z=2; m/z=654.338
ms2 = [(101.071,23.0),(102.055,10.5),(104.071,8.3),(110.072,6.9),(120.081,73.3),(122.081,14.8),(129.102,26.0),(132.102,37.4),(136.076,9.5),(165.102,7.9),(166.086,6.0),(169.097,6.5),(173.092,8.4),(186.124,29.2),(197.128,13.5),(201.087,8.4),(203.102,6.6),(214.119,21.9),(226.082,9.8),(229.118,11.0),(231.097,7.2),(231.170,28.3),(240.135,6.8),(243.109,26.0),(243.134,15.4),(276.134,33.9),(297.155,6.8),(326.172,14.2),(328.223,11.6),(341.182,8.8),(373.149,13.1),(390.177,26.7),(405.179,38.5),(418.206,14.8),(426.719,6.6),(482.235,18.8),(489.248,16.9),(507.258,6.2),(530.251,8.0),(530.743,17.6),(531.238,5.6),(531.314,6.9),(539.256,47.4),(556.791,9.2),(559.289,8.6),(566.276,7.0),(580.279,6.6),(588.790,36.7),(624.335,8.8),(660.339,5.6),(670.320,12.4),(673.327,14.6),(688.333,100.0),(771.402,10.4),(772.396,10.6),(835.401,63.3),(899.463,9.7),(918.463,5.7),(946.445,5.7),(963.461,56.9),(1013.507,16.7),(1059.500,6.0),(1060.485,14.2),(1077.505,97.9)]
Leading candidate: KEM(ox)PSVFQNVL (99%)
Molecular formula: C58H94N14O18S
Explained intensity: 78%
Bond coverage: 6 of 10
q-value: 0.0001
Source protein: Zinc finger protein 217 (ZNF217, O75362)
Residues whose order the peaks leave open: K1-M3, P4-V6
Fragment annotation: 101.071 [imm. Q], 102.055 [imm. E], 120.081 [imm. F], 132.102 [y1], 186.124 [int. NV-CO], 214.119 [int. NV], 231.170 [y2], 240.135 [b2-H2O], 243.109 [int. QN], 276.134 [int. FQ], 341.182 [b3-CH4SO], 390.177 [int. FQN], 405.179 [b3], 418.206 [b7 2+], 482.235 [b8 2+], 489.248 [int. VFQN], 530.251 [b9-H2O 2+], 530.743 [b9-NH3 2+], 539.256 [b9 2+], 559.289 [int. PSVFQ], 580.279 [b10-NH3 2+], 588.790 [b10 2+], 624.335 [b6-CH4SO], 660.339 [a6], 670.320 [b6-H2O], 673.327 [int. PSVFQN], 688.333 [b6], 771.402 [b7-CH4SO], 835.401 [b7], 899.463 [b8-CH4SO], 963.461 [b8], 1013.507 [b9-CH4SO], 1059.500 [b9-H2O], 1060.485 [b9-NH3], 1077.505 [b9]

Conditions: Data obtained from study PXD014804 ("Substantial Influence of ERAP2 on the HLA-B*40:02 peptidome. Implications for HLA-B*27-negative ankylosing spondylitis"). Sample source (organism): Homo sapiens. Conditions of this sample: strain: HMy2.C1R transfected with HLA-B*40:02; material: B lymphoblastoid cells; extract: HLA class I-bound peptides (W6/32 immunoaffinity, acid elution). The spectra come from peptides that were not subjected to protease digestion. The measurements used Q Exactive as the mass spectrometer and HCD for fragmentation.